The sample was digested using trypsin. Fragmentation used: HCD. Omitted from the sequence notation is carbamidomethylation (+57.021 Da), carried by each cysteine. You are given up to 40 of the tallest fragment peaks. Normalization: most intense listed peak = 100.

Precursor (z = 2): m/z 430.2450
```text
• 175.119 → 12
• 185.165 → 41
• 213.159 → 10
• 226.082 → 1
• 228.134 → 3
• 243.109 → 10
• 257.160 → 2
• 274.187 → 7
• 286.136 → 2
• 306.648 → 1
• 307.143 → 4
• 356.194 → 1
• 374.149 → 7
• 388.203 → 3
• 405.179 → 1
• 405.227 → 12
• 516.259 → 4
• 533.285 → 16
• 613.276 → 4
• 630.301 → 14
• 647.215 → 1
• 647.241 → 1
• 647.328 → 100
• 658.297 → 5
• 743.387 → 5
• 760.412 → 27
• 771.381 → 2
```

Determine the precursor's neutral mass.
By the relation M = (m/z − 1.00728) × 2, M is 858.475 Da.

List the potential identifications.
1) VLNQMVR	high

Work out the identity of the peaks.
m/z 175.119: y(1)
m/z 185.165: a(2)
m/z 213.159: b(2)
m/z 228.134: LN internal
m/z 243.109: NQ internal
m/z 257.160: y(2)-17
m/z 274.187: y(2)
m/z 356.194: LNQ internal
m/z 374.149: NQM internal
m/z 388.203: y(3)-17
m/z 405.227: y(3)
m/z 516.259: y(4)-17
m/z 533.285: y(4)
m/z 630.301: y(5)-17
m/z 647.328: y(5)
m/z 743.387: y(6)-17
m/z 760.412: y(6)

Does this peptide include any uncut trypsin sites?
No.

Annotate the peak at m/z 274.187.
Identity of m/z 274.187: y(2) - the last 2 residues (VR), charge 1+.

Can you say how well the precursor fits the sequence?
Theory gives m/z 430.2446; the error is then +1.0 ppm.

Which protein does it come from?
Large ribosomal subunit protein bL28 (rpmB, A0A1Z3NAV2, Bdellovibrio bacteriovorus), residues 41 to 47.